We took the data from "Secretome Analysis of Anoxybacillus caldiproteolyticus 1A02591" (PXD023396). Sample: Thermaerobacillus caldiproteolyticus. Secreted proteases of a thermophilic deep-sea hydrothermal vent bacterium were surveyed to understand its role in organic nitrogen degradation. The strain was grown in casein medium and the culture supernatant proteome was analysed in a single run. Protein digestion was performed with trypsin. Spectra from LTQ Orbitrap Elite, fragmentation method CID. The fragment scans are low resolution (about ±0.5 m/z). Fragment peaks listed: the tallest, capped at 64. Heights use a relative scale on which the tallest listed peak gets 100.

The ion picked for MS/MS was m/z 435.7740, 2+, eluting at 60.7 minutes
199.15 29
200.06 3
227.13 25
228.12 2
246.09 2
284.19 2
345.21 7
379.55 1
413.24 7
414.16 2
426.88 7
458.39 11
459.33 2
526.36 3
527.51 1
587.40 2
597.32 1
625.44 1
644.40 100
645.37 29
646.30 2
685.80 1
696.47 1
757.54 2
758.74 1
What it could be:
1) LIGEIVAR, probability 99%
Molecular formula: C39H71N11O11
Calculated monoisotopic mass: 869.5335 Da
Precursor mass error: -0.0 ppm
Intensity explained: 94%
Bond coverage: 6 of 7
Neutral mass: 869.533 Da
Peptide ends: one end was not made by the enzyme
Stretches of unproven order: none
Peak identities: 199.15 a2, 227.13 b2, 246.09 y2, 284.19 b3, 345.21 y3, 413.24 b4, 414.16 b4 iso1, 426.88 precursor-H2O++, 458.39 y4, 459.33 y4 iso1, 526.36 b5, 527.51 b5 iso1, 587.40 y5, 625.44 b6, 644.40 y6, 645.37 y6 iso1, 696.47 b7